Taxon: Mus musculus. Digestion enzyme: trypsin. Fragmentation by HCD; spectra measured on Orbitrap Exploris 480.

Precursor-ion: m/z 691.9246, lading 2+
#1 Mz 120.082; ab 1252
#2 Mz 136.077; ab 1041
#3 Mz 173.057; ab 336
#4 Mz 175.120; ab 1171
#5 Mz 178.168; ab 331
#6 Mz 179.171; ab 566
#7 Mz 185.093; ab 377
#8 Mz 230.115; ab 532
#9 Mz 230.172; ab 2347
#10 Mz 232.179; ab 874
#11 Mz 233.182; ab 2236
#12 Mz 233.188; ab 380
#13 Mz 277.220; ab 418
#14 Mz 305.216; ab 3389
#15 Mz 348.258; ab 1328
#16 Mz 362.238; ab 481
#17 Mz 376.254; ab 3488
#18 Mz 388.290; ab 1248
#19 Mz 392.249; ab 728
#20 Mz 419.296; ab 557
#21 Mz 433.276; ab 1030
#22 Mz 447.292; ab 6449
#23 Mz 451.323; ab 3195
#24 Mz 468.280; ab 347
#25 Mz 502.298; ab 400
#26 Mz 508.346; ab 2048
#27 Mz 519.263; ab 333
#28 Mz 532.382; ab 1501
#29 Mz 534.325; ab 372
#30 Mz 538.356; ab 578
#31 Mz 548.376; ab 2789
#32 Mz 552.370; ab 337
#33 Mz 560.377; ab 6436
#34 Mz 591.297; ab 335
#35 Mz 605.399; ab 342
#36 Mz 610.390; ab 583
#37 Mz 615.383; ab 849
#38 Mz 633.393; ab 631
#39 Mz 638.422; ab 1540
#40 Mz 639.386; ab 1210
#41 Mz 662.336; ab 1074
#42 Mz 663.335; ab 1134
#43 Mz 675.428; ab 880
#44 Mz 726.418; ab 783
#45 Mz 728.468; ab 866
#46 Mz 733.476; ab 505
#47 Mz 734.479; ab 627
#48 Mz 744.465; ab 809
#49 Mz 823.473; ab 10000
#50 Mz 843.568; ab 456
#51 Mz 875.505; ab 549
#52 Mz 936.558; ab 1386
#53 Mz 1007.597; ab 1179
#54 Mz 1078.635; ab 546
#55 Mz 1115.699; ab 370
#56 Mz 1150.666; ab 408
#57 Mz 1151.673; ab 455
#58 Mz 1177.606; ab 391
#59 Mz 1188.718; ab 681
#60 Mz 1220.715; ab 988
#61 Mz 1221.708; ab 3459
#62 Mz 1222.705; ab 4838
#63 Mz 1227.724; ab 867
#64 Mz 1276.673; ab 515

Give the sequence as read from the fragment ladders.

The precursor at m/z 691.9246 with charge 2+ has a neutral mass of 1381.835 Da.

y series, read from the C-terminus, beginning at water plus a proton (19.018):
y1 451.323: +432.305 = K(+304.21)
y2 508.346: +57.023 = G
y3 639.386: +131.040 = M
y4 726.418: +87.032 = S
y5 823.473: +97.055 = P
y6 936.558: +113.085 = L/I
y7 1007.597: +71.039 = A
Delta mass, final y ion to intact peptide (MH+): 375.24 = A with the terminal +304.21

The b series is read from the N-terminus and starts from a proton (1.007):
b1 376.254: +375.247 = A with the terminal +304.21
b2 447.292: +71.038 = A
b3 560.377: +113.085 = L/I
b5 744.465: +184.088 = a gap that fits P + S (order open)
b6 875.505: +131.040 = M
From the end of the b ladder to the whole peptide (MH+, less water): 489.33 = a gap that fits G + K(+304.21) (order open)

Peptide: [TMTpro]-AALPSMGK[TMTpro] | calculated mass: 1381.825 Da. Caveat: nothing in these steps tells L from I.

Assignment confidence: very strong
Marked peaks: 185.093 -> internal PS | 305.216 -> intact tag | 348.258 -> a1 | 376.254 -> b1 | 419.296 -> a2 | 447.292 -> b2 | 451.323 -> y1 | 508.346 -> y2 | 532.382 -> a3 | 560.377 -> b3 | 639.386 -> y3 | 726.418 -> y4 | 744.465 -> b5 | 823.473 -> y5 | 875.505 -> b6 | 936.558 -> y6 | 1007.597 -> y7